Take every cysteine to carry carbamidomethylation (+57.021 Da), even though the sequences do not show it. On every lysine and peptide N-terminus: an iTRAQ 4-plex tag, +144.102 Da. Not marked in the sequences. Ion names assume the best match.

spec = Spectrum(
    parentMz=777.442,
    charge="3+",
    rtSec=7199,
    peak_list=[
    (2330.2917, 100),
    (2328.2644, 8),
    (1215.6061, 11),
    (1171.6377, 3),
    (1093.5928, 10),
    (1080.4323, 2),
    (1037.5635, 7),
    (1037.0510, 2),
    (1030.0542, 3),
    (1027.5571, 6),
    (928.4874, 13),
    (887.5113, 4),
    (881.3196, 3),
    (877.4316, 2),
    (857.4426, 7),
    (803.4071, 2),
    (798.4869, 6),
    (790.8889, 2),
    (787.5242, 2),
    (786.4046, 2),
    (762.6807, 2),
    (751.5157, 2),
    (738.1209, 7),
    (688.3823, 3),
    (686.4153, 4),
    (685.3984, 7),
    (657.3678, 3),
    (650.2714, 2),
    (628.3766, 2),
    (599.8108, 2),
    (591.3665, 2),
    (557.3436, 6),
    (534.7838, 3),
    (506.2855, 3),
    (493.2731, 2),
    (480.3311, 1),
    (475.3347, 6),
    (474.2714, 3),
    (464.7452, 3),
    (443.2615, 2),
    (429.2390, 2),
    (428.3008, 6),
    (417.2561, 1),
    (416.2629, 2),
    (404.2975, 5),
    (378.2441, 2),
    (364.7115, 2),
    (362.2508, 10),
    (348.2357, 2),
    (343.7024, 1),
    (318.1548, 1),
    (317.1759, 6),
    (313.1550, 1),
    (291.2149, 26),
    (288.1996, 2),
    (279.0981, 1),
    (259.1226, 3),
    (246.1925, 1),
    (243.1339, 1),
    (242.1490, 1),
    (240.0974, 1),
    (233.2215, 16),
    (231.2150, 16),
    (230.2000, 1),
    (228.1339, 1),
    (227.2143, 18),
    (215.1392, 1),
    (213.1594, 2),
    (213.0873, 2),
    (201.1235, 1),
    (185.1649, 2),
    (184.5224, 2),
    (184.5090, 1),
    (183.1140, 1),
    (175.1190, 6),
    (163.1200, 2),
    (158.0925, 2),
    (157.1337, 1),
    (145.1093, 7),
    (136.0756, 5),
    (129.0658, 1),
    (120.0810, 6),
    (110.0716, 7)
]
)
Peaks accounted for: 291.2149 is y1, 362.2508 is y2, 475.3347 is y3, 787.5242 is y6, 887.5113 is y17^2, 557.3436 is b4, 628.3766 is b5, 685.3984 is b6, 798.4869 is b7, 1171.6377 is b12, 416.2629 is a3, 145.1093 is intact tag
Peptide: EGILAGISSGAAVWSALQLAK
Probability: 90%
Modified residues: only the fixed ones
Chemical formula: C100[13C]6H176N26[15N]2O30
Matched intensity: 18%
Backbone bonds with an ion: 9 of 20
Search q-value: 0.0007
Precursor neutral mass: 2329.304 Da
Order not shown by the fragments: E1-L4, S8-A12, V13-S15, A16-Q18

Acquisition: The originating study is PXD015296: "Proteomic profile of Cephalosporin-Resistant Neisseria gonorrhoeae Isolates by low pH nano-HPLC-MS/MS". Species sampled: Neisseria gonorrhoeae. Conditions of this sample: material: cells; medium: GC agar; time: 20 h growth; extract: whole-cell lysate, tryptic peptides; itraq channels: reference strain ATCC 49226 (114) and three cephalosporin-resistant clinical isolates (115, 116, 117). The digestion used trypsin. Tandem mass spectra were obtained on Q Exactive.